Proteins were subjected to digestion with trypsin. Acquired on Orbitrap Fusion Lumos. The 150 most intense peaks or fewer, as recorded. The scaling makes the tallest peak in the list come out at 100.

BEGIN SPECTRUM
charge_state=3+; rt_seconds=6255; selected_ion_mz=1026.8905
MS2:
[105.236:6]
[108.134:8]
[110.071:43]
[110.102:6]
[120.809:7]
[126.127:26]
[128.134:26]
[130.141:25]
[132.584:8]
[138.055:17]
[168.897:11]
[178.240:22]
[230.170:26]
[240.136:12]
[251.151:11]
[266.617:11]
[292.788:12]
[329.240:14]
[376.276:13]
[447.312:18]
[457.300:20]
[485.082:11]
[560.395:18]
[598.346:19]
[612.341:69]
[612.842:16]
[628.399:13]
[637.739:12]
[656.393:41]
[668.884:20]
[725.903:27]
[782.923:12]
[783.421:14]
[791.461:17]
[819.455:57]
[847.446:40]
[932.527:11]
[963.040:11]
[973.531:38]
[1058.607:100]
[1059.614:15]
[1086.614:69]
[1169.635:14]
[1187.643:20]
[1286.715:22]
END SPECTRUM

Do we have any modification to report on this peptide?
Yes, the following: a TMT 6/10/11-plex tag on the N-terminus and a TMT 6/10/11-plex tag on K24.

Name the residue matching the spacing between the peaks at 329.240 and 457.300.
The gap comes to 128.060. The residue that fits is glutamine (Q), residue mass 128.059.

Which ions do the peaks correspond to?
110.07  imm. H
126.13  reporter ion
128.13  reporter ion
130.14  reporter ion
230.17  cleaved tag
251.15  int(IH)
329.24  b1
376.28  y1
447.31  y2
457.30  b2
560.40  y3
612.34  b9^2+
612.84  b9^2+ isotope
628.40  a4
656.39  b4
668.88  b10^2+
725.90  b11^2+
782.92  b12^2+
783.42  b12^2+ isotope
791.46  a5
819.46  b5
847.45  b13^2+
973.53  b7
1058.61  y8
1059.61  y8 isotope
1086.61  b8
1169.64  y9-H2O
1187.64  y9
1286.72  y10

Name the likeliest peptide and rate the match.
#1 (+229.16)-VQAQYPGIHINNEVVEPSGEQIAK(+229.16) | 99%

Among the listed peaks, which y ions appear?
y1, y2, y3, y8, y9 and y10.

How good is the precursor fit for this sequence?
Since the calculated m/z is 1026.8923, the error works out to -1.8 ppm.

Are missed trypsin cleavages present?
None were missed.

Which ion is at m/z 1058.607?
The ion observed at m/z 1058.607 is y8. It represents the last 8 residues (PSGEQIAK), charge 1+.